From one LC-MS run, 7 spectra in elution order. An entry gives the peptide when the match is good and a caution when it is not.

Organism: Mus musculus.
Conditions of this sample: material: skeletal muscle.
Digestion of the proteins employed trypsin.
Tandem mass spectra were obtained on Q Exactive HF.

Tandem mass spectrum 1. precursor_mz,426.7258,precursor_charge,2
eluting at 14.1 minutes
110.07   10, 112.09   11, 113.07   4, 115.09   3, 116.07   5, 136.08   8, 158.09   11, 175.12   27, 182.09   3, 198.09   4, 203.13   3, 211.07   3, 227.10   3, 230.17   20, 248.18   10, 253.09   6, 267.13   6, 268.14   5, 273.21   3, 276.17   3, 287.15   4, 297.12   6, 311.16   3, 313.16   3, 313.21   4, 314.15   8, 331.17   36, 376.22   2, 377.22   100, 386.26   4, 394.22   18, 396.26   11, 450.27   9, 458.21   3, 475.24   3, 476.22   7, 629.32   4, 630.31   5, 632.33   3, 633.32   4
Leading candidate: unknown

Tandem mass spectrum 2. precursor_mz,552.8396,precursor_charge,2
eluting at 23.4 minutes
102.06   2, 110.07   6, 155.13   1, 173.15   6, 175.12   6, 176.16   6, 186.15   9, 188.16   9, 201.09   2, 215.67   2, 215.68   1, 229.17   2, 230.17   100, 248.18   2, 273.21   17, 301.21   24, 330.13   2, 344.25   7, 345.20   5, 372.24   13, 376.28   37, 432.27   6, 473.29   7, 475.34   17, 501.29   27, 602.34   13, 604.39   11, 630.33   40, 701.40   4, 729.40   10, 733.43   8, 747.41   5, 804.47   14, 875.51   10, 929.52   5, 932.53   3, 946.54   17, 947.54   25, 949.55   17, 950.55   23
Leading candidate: no reliable match

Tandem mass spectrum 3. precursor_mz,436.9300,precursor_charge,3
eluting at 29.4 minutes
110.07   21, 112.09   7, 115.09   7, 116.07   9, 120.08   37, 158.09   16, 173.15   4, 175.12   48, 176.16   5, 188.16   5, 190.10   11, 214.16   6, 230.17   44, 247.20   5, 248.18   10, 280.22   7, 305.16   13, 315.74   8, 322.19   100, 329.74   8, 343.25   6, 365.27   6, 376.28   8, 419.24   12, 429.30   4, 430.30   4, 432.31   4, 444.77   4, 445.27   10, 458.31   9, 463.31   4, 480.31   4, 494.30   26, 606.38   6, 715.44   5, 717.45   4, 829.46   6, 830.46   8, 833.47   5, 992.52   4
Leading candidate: [TMT6plex]-K[TMT6plex]AVDDFR
Estimated confidence: tentative, 40%
Annotation: 112.09 [immonium R-NH3]; 120.08 [immonium F]; 158.09 [y1-NH3]; 175.12 [y1]; 230.17 [cleaved tag]; 305.16 [y2-NH3]; 322.19 [y2]; 329.74 [b2²⁺]; 494.30 [b5²⁺]

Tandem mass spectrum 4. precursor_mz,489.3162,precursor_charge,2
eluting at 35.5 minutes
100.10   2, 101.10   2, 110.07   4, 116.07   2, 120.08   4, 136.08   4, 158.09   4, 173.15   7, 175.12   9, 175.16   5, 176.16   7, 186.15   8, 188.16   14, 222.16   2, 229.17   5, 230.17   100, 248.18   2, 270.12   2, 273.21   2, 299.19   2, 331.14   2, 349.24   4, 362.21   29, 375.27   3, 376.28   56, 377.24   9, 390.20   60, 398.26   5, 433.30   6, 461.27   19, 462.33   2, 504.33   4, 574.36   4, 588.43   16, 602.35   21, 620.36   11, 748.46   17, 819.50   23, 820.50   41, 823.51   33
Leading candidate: no peptide assigned

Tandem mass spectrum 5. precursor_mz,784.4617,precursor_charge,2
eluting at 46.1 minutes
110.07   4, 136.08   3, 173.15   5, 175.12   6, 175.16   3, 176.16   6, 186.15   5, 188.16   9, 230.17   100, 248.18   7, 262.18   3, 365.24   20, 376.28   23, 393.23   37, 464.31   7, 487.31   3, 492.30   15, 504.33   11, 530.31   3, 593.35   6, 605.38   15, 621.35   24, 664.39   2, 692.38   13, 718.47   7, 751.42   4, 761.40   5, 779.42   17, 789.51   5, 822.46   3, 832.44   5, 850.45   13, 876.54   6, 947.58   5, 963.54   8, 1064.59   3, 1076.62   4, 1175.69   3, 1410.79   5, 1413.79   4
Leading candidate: no peptide assigned

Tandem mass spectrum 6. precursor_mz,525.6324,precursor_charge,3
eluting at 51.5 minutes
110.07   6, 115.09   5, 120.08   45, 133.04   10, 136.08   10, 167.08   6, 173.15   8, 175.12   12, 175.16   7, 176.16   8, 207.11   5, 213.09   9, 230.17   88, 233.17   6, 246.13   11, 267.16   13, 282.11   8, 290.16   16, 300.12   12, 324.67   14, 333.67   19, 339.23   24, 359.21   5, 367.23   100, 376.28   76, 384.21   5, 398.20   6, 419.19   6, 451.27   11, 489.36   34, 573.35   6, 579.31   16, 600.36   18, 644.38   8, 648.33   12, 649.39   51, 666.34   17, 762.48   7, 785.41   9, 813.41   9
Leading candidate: [TMT6plex]-FSDSYASVIK[TMT6plex]
Estimated confidence: tentative, 45%
Annotation: 120.08 [immonium F]; 136.08 [immonium Y]; 230.17 [cleaved tag]; 376.28 [y1]; 489.36 [y2]; 579.31 [b3]; 648.33 [b4-H2O]; 666.34 [b4]

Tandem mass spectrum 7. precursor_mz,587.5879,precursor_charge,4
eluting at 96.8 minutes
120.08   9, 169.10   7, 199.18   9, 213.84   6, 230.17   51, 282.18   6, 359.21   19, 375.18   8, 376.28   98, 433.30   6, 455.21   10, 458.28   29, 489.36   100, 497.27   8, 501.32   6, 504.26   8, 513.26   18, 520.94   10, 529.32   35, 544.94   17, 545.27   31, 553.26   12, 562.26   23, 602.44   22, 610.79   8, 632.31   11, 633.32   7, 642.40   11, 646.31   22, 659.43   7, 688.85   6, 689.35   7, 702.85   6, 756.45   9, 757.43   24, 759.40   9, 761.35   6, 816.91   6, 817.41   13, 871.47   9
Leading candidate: [TMT6plex]-IDSILRYTWVHQETK[TMT6plex]
Estimated confidence: doubtful, 30%
Annotation: 230.17 [cleaved tag]; 376.28 [y1]; 458.28 [b2]; 871.47 [y5]